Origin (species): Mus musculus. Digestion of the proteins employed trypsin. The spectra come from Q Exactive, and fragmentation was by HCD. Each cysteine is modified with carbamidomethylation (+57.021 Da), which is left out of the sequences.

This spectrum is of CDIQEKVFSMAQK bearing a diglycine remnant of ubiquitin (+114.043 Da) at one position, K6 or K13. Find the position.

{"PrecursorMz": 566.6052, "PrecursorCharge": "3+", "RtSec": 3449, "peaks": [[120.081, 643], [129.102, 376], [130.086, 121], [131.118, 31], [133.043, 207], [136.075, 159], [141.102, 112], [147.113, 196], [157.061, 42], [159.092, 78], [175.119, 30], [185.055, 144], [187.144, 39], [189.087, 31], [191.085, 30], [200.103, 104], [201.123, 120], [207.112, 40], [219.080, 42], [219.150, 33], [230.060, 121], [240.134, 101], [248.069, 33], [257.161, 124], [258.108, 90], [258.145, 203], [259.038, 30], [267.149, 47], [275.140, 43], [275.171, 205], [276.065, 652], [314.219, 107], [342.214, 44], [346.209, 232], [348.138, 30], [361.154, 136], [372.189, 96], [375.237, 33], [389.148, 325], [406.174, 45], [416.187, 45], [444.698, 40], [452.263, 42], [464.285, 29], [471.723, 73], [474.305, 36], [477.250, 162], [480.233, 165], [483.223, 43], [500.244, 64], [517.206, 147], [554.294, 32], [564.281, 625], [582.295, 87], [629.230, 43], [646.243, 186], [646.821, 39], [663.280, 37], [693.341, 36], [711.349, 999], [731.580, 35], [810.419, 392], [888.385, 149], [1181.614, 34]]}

K6, not K13, is consistent with y5 at 564.281, y6 at 711.349 and y7 at 810.419. Site: K6. Peptide: CDIQEK[GG]VFSMAQK.

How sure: 0.99
Fragment ions: imm(F) = 120.081; y1-H2O = 129.102; y1-NH3 = 130.086; a1 = 133.043; y1 = 147.113; int SM-CO = 191.085; int AQ = 200.103; int SM = 219.080; a2 = 248.069; y2-H2O = 257.161; int QE = 258.108; y2-NH3 = 258.145; y2 = 275.171; b2 = 276.065; int K[GG]V-CO = 314.219; int K[GG]V = 342.214; y3 = 346.209; a3 = 361.154; int EK[GG] = 372.189; b3 = 389.148; b6 2+ = 444.698; y4 = 477.250; int QEK[GG] = 500.244; b4 = 517.206; y5 = 564.281; y9-H2O 2+ = 582.295; b5-NH3 = 629.230; b5 = 646.243; y10-NH3 2+ = 646.821; y6-H2O = 693.341; y6 = 711.349; y7 = 810.419; b6 = 888.385